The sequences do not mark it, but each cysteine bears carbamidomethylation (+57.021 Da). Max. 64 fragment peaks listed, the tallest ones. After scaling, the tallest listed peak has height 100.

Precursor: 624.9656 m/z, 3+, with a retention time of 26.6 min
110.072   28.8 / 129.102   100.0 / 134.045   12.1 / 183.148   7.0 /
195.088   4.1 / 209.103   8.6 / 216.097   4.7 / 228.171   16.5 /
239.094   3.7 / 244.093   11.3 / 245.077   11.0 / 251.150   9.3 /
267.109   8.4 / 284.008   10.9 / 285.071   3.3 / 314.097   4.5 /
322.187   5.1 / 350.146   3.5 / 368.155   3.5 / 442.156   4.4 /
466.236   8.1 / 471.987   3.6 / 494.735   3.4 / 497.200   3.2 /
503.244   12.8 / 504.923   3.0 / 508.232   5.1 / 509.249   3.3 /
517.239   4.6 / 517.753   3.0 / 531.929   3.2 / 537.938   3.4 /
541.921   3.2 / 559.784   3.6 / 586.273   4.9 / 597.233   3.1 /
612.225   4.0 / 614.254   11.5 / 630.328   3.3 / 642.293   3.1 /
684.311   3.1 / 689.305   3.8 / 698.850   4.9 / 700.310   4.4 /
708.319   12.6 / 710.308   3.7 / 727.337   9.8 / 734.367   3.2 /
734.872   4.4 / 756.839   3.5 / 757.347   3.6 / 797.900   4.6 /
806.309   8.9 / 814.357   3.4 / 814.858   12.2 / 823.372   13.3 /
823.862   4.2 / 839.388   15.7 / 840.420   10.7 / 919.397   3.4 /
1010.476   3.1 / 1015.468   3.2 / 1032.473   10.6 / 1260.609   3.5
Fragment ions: 134.045 (y1); 614.254 (y6); 727.337 (y7); 840.420 (y8); 517.753 (y10²⁺); 708.319 (y13²⁺); 823.372 (y15²⁺); 228.171 (b2); 839.388 (b7); 517.239 (b9²⁺); 630.328 (b11²⁺); 698.850 (b12²⁺); 734.367 (b13²⁺); 244.093 (y2-H2O); 245.077 (y2-NH3); 597.233 (y6-NH3); 710.308 (y7-NH3); 814.357 (y15-H2O²⁺); 814.858 (y15-NH3²⁺); 1015.468 (b9-H2O); 508.232 (b9-H2O²⁺); 195.088 (int(GH)); 209.103 (int(HA)); 216.097 (int(SQ)); 251.150 (int(HI)); 267.109 (int(EH)); 322.187 (int(LHA)); 350.146 (int(TEH-H2O)); 368.155 (int(TEH)); 497.200 (int(TEHE)); 110.072 (imm H); 734.872 (b13²⁺ isotope)
Candidates:
#1 VKTEHEDGHILHAGSQD: high
Mods: none
Elemental formula: C78H121N25O29
Calculated mass: 1871.8762 Da
Precursor error: -0.7 ppm
Share of listed intensity explained: 51%

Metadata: Taxon: Homo sapiens. Fragmentation was done with HCD.